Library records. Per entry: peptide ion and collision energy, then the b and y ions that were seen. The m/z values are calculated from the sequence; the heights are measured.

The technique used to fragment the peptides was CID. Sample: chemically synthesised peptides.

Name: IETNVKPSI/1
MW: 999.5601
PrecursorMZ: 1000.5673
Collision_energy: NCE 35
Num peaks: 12
316.187 2 y3
344.182 3 b3
444.282 47 y4
458.225 9 b4
543.350 4 y5
557.293 100 b5
657.393 3 y6
685.388 18 b6
758.441 20 y7
782.441 9 b7
869.473 9 b8
887.483 5 y8

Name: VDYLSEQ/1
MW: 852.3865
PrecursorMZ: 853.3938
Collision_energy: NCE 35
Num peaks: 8
363.151 13 y3
378.166 16 b3
476.235 9 y4
491.250 20 b4
578.282 19 b5
639.298 35 y5
707.325 100 b6
754.325 20 y6

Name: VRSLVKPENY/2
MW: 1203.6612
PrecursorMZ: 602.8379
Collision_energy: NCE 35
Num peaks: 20
182.081 1 y1
256.177 3 b2
278.184 1 b5(2+)
296.124 9 y2
342.232 4 b6(2+)
343.209 2 b3
390.758 3 b7(2+)
425.167 2 y3
455.279 13 b8(2+)
456.293 3 b4
512.301 26 b9(2+)
522.219 67 y4
553.304 1 y9(2+)
555.361 38 b5
650.314 16 y5
683.456 100 b6
749.383 2 y6
780.509 2 b7
909.552 14 b8
949.499 5 y8

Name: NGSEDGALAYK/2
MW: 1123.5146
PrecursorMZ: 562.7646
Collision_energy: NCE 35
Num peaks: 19
172.072 11 b2
259.104 17 b3
310.176 54 y2
381.213 60 y3
388.146 11 b4
433.716 3 y8(2+)
477.232 20 y9(2+)
494.297 43 y4
503.173 20 b5
505.743 26 y10(2+)
622.356 60 y6
631.232 9 b7
737.383 100 y7
744.316 20 b8
815.353 20 b9
866.425 91 y8
953.457 43 y9
978.416 17 b10
1010.479 11 y10